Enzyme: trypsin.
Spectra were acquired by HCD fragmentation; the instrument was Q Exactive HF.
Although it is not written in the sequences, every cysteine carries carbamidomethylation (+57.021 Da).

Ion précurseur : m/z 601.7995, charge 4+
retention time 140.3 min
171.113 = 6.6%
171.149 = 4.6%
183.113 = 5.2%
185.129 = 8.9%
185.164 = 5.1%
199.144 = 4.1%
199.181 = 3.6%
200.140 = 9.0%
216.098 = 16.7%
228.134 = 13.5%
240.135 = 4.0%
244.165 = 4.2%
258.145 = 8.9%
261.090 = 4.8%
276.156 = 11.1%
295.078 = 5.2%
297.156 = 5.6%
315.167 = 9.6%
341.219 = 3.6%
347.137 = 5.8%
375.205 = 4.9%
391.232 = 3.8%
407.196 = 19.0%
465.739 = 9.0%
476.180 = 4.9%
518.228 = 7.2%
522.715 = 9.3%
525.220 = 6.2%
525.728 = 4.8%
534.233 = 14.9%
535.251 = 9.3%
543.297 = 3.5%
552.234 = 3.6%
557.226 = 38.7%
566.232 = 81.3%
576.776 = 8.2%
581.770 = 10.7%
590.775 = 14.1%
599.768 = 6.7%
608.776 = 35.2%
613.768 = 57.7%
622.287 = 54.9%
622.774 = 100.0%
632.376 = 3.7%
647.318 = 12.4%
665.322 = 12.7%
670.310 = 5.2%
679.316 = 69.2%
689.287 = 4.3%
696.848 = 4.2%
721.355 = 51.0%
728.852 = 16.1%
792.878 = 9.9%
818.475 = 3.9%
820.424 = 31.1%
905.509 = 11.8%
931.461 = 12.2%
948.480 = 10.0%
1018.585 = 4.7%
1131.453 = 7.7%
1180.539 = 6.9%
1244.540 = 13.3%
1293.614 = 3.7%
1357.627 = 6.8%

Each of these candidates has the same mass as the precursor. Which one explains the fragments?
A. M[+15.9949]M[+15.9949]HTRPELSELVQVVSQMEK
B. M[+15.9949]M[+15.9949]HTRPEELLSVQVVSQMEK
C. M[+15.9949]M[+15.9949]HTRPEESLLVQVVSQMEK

Choice C (M[+15.9949]M[+15.9949]HTRPEESLLVQVVSQMEK). How many b and y ions does each candidate match? 15 for A, 14 for B and 18 for C.

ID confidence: near certain, 99%
Matched peaks: 276.16 (y2) | 407.20 (y3) | 535.25 (y4) | 622.29 (y5) | 721.36 (y6) | 820.42 (y7) | 948.48 (y8) | 295.08 (b2) | 689.29 (b5) | 522.72 (b8^2) | 1131.45 (b9) | 566.23 (b9^2) | 1244.54 (b10) | 622.77 (b10^2) | 1357.63 (b11) | 679.32 (b11^2) | 728.85 (b12^2) | 792.88 (b13^2) | 258.15 (y2-H2O) | 518.23 (y4-NH3) | 931.46 (y8-NH3) | 465.74 (y8-H2O^2) | 557.23 (b9-H2O^2) | 1180.54 (b10-CH4SO) | 613.77 (b10-H2O^2) | 670.31 (b11-H2O^2) | 171.15 (internal-VV-CO) | 199.14 (internal-VV) | 200.14 (internal-VQ-CO) | 216.10 (internal-SQ) | 228.13 (internal-VQ) | 261.09 (internal-ME) | 297.16 (internal-VSQ-H2O) | 315.17 (internal-VSQ) | 341.22 (internal-LVQ) | 347.14 (internal-SQM) | 476.18 (internal-SQME)